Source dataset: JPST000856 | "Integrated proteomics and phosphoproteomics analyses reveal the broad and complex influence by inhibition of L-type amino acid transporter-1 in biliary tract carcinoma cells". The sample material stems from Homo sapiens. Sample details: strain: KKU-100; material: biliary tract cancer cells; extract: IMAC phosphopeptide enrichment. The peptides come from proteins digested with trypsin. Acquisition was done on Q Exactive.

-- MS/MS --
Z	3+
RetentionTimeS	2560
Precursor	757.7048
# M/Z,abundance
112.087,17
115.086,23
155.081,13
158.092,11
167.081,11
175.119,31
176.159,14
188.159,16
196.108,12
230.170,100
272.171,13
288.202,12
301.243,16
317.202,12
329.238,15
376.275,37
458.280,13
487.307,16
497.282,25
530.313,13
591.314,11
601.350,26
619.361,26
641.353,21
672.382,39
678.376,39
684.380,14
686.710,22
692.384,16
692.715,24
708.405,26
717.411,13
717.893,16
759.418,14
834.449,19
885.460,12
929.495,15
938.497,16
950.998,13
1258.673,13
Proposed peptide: (+229.16)-SAGGRPGSGPQLGT(+79.97)GRGT(+79.97)LR, leaning; (+229.16)-SAGGRPGS(+79.97)GPQLGTGRGT(+79.97)LR, doubtful; (+229.16)-SAGGRPGS(+79.97)GPQLGT(+79.97)GRGTLR, doubtful
Same sequence; the site is what is uncertain.
Protein: PDZ domain-containing protein GIPC1 (GIPC1, O14908) | Protein positions: 225-244 | Taxon: Homo sapiens
What each peak is, taking the likeliest candidate:
ion	m/z
Imm-R-NH3	112.087
y(1)-NH3	158.092
y(1)	175.119
tag ion	230.170
y(2)	288.202
b(1)	317.202
b(11)^2	591.314
b(5)-NH3	641.353
b(14)-H3PO4^2	717.893
b(9)-H2O	938.497